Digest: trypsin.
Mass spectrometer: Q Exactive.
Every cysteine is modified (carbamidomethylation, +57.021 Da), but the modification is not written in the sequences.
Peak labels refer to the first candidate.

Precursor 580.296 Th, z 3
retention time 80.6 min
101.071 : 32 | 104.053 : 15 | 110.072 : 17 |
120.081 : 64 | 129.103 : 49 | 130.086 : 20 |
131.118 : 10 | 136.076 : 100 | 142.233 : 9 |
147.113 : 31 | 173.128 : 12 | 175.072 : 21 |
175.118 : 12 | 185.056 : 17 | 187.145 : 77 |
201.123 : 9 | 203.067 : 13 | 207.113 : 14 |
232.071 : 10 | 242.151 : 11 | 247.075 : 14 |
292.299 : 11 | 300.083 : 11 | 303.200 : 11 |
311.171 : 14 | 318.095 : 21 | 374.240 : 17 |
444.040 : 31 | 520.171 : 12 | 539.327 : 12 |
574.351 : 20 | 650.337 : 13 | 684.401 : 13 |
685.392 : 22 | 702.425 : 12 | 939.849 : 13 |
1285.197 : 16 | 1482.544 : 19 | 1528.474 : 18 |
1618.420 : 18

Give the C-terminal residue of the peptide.
Residue: lysine (K).

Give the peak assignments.
| m/z | ion |
|---|---|
| 147.113 | y1 |
| 303.200 | y3 |
| 374.240 | y4 |
| 574.351 | y6 |
| 702.425 | y7 |
| 203.067 | b2 |
| 318.095 | b3 |
| 520.171 | b5 |
| 129.103 | y1-H2O |
| 130.086 | y1-NH3 |
| 684.401 | y7-H2O |
| 685.392 | y7-NH3 |
| 185.056 | b2-H2O |
| 300.083 | b3-H2O |
| 175.072 | a2 |
| 173.128 | int SI-CO |
| 201.123 | int SI |
| 242.151 | int QL |
| 247.075 | int DM |
| 101.071 | imm. Q |
| 104.053 | imm. M |
| 136.076 | imm. Y |

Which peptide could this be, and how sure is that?
1. DSDMAYQLIQSIAGVK | 0.99